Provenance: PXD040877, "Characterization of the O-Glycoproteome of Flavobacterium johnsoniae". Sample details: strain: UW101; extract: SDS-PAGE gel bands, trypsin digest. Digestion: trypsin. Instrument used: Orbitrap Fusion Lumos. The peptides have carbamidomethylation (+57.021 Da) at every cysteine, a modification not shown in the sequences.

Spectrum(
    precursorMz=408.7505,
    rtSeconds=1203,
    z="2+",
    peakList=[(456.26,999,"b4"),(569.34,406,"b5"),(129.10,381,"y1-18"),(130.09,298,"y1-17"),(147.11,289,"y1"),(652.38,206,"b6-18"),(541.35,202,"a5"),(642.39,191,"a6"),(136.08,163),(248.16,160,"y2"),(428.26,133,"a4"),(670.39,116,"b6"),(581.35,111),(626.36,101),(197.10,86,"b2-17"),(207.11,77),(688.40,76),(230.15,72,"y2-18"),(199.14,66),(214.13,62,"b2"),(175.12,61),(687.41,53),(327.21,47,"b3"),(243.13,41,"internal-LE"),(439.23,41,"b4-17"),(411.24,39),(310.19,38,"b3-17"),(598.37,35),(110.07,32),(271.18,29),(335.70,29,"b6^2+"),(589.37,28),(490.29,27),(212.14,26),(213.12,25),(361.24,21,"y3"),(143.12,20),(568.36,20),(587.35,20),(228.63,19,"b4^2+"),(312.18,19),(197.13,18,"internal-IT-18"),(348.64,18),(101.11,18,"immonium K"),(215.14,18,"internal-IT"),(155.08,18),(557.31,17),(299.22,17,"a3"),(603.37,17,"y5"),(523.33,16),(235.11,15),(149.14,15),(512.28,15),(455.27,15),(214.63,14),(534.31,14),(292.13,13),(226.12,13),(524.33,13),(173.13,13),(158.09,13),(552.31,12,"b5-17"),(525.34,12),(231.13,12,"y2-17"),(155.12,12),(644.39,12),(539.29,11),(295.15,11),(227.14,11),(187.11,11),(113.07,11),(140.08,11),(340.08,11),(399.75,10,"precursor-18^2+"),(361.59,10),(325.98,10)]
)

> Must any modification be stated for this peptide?
Modifications to report: none.

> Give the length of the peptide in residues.
Length: 7 residues.

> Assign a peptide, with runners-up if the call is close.
GRLEITK
Estimated confidence: near certain
Likely co-fragmented peptide: YAGIVHR/2 at m/z 408.23, with 175.12 y1, 235.11 b2, 292.13 b3, 312.18 y2, 411.24 y3, 524.33 y4, 581.35 y5